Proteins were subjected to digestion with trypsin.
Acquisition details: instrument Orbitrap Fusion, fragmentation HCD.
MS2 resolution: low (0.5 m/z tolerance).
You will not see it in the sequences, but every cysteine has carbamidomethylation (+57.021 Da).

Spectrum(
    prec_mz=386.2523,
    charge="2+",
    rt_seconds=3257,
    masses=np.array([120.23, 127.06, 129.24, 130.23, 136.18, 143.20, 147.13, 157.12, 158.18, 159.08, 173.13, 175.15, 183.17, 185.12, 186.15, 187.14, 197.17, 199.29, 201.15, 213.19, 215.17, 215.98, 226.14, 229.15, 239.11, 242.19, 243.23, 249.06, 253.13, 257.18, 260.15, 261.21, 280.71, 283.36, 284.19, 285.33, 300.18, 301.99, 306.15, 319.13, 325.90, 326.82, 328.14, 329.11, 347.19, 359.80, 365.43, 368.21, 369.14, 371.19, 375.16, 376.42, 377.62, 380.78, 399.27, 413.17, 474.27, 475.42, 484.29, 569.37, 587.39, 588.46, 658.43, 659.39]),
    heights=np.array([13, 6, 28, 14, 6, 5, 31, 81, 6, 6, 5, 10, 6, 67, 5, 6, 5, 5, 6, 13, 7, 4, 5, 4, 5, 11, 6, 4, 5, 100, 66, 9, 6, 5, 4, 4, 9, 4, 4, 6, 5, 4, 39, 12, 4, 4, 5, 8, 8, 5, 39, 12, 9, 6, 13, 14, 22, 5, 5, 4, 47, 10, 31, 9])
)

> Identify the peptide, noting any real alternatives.
LALVDLK (confidence 99%)

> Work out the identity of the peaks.
147.13 -> y1 +K, 260.15 -> y2 +L, 375.16 -> y3 +D, 474.27 -> y4 +V, 587.39 -> y5 +L, 658.43 -> y6 +A, 185.12 -> b2 +LA, 242.19 -> y2-H2O, 569.37 -> y5-H2O, 157.12 -> a2, 484.29 -> a5, 475.42 -> y4 M+1, 588.46 -> y5 M+1, 659.39 -> y6 M+1